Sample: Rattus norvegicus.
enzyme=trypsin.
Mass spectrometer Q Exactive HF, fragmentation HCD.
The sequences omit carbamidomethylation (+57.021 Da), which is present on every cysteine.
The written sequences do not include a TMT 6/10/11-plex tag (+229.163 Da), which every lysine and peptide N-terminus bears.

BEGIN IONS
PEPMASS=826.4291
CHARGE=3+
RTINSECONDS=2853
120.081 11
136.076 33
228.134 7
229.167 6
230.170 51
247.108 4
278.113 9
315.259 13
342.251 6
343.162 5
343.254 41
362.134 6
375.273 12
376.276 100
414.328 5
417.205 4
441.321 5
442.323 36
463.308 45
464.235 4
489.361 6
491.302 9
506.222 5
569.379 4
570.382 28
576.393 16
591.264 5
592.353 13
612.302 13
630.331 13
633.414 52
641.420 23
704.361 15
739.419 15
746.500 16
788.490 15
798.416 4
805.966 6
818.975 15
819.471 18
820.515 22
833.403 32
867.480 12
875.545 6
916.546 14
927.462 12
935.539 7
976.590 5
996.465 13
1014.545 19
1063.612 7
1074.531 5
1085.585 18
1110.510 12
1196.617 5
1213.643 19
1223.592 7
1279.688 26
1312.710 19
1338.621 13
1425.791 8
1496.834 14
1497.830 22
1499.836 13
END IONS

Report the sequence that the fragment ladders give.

With m/z 826.4291 and charge 3+, the precursor has a neutral mass of 2476.265 Da.

y series, C-terminal end first, starting from the mass of water plus a proton (19.018):
y1 376.276: +357.258 = K(+229.16)
y2 463.308: +87.032 = S
y3 576.393: +113.085 = L/I
y4 633.414: +57.021 = G
y5 746.500: +113.086 = L/I
y6 875.545: +129.045 = E
y7 976.590: +101.045 = T
Delta mass, final y ion to intact peptide (MH+): 1500.68 = unidentified residues

Take a proton (1.007) as the start and read the b series from the N-terminus:
b? 704.361: +703.354 = unidentified residues
b? 833.403: +129.042 = E
b? 996.465: +163.062 = Y
b? 1110.510: +114.045 = N
b? 1223.592: +113.082 = L/I
b? 1338.621: +115.029 = D

Across the two ladders, b 1338.621 to the complement of y 976.590: 163.07 = Y

Reading, N- to C-terminus: <gap 703.354>EYNLDYTELGLSK (unresolved stretches are given as masses). Each L may be isoleucine.

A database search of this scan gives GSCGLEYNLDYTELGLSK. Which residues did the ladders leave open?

Gap 703.354 -> (+229.16)-GSC(+57.02)GL (703.353)
Whole peptide: calculated 2476.256 Da, measured 2476.265.

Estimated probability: 99%
Marked peaks: 376.276 -> y1+, 633.414 -> y4+, 230.170 -> whole tag, 463.308 -> y2+, 136.076 -> Imm-Y, 833.403 -> b6+, 746.500 -> y5+, 576.393 -> y3+, 704.361 -> b5+, 996.465 -> b7+, 1338.621 -> b10+, 1110.510 -> b8+, 1223.592 -> b9+, 875.545 -> y6+, 343.162 -> internal NLD, 506.222 -> internal YNLD, 976.590 -> y7+